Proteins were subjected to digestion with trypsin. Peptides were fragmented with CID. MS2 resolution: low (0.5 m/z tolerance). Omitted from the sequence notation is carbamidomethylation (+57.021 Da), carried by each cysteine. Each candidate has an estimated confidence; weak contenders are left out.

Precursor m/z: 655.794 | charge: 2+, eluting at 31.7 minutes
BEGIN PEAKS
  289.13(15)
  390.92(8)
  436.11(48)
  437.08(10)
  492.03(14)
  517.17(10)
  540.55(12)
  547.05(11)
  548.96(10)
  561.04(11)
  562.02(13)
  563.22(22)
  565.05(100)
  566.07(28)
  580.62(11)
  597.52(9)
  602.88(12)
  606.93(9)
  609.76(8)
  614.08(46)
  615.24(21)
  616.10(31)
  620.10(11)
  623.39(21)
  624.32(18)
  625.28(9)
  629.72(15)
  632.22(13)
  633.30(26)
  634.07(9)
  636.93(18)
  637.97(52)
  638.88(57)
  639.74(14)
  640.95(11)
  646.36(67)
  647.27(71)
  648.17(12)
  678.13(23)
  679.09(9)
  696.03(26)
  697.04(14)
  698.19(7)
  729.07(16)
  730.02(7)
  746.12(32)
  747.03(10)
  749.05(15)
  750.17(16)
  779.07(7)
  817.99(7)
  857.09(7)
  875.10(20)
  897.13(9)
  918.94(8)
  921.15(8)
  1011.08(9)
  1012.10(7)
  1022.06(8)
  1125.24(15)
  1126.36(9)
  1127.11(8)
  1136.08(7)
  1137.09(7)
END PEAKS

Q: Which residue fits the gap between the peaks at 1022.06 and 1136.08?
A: Observed difference: 114.02. Matching residue: asparagine (N). Residue mass: 114.04.

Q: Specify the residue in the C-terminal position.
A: Residue: arginine (R).

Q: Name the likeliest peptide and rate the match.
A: GQNDM(+15.99)AIEFNR, 99%

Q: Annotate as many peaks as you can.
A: 289.13 y2, 436.11 y3, 437.08 y3 iso1, 547.05 y4-H2O, 562.02 b5, 563.22 y9^2+, 565.05 y4, 566.07 y4 iso1, 646.36 p-H2O^2+, 678.13 y5, 679.09 y5 iso1, 729.07 b7-NH3, 730.02 b7-NH3 iso1, 746.12 b7, 747.03 b7 iso1, 749.05 y6, 857.09 b8-H2O, 875.10 b8, 1011.08 y8, 1012.10 y8 iso1, 1022.06 b9, 1125.24 y9, 1126.36 y9 iso1, 1136.08 b10

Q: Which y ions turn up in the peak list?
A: y2, y3, y4, y5, y6, y8 and y9.